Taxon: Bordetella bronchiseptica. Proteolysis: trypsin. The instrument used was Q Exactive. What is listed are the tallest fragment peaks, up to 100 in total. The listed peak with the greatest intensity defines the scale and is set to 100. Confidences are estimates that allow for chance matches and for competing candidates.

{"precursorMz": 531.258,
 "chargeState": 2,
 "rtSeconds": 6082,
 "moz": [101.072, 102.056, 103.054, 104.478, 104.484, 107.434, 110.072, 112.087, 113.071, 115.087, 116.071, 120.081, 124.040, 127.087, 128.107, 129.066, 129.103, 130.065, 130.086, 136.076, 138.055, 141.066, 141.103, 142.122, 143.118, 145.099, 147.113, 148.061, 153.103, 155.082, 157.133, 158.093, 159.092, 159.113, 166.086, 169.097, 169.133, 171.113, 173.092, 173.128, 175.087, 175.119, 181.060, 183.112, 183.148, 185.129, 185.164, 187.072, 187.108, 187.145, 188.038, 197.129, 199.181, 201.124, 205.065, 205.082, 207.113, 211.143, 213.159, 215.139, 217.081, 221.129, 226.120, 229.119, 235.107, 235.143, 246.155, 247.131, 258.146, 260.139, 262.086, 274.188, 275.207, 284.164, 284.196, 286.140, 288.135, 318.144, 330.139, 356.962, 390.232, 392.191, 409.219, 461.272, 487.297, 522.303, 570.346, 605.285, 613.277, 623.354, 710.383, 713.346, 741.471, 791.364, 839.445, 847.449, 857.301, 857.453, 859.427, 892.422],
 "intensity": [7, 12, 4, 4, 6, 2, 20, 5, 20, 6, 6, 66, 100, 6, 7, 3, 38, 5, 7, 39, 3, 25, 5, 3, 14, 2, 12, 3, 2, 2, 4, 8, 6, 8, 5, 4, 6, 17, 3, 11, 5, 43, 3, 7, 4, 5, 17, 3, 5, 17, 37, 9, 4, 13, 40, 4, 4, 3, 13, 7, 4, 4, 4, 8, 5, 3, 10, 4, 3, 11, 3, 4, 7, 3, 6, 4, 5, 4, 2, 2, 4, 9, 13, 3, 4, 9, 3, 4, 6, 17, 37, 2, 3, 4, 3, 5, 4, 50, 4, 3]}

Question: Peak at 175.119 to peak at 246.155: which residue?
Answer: That is a gap of 71.036, so it matches alanine (A) (residue mass 71.037).

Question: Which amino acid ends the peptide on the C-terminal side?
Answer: R, arginine.

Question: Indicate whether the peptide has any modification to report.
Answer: Yes - oxidation on M2.

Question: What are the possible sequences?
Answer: GM[+15.9949]FSTLYAR
Probability correct: 99%
Alternatives: -

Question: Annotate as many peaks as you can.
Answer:
m/z 112.087: imm. R-NH3
m/z 120.081: imm. F
m/z 136.076: imm. Y
m/z 141.066: b2-CH4SO
m/z 158.093: y1-NH3
m/z 175.119: y1
m/z 205.065: b2
m/z 246.155: y2
m/z 288.135: b3-CH4SO
m/z 392.191: y3-NH3
m/z 409.219: y3
m/z 522.303: y4
m/z 623.354: y5
m/z 710.383: y6
m/z 839.445: y7-H2O
m/z 857.453: y7

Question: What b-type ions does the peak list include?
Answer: b2.

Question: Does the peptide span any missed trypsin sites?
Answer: No.

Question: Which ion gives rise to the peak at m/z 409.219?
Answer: m/z 409.219 is identified as y3, representing the last 3 residues (YAR), charge 1+.